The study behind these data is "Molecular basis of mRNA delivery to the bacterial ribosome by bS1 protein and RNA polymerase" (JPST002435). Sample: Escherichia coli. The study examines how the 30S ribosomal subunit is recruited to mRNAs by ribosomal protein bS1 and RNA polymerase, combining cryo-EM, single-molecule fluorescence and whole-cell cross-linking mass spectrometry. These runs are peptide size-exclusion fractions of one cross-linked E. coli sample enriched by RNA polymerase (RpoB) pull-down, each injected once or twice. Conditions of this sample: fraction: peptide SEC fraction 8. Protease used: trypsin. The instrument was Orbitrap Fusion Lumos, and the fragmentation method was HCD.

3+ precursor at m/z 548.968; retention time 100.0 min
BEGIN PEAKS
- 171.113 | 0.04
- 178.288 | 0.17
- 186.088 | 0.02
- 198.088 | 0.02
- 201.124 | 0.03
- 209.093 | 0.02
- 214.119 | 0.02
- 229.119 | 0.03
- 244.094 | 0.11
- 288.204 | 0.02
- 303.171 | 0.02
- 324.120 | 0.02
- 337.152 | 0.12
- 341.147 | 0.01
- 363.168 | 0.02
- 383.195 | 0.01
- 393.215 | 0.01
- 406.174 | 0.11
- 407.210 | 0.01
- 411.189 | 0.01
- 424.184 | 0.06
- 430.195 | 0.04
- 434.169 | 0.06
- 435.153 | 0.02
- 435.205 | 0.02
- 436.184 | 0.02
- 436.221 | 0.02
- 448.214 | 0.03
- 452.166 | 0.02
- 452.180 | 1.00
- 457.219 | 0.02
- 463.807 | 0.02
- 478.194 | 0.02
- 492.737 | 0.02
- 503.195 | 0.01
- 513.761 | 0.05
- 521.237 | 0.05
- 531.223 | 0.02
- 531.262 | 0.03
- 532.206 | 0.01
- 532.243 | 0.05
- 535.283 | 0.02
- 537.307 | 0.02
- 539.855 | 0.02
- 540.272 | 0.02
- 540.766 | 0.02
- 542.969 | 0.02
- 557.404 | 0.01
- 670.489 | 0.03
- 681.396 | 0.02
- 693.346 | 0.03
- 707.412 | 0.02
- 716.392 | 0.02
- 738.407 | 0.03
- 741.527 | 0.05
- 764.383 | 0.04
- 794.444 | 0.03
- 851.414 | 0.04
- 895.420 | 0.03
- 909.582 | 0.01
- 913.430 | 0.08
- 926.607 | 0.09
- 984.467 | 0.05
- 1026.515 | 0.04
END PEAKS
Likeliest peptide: VNPGSIILSAE(+14.02)MMLR, probability 0.35
Neutral mass: 1643.882 Da
Labelled peaks:
851.41: y7
764.38: y6
693.35: y5
542.97: parent-H2O^3
716.39: y13^2
681.40: b7
288.20: y2
214.12: b2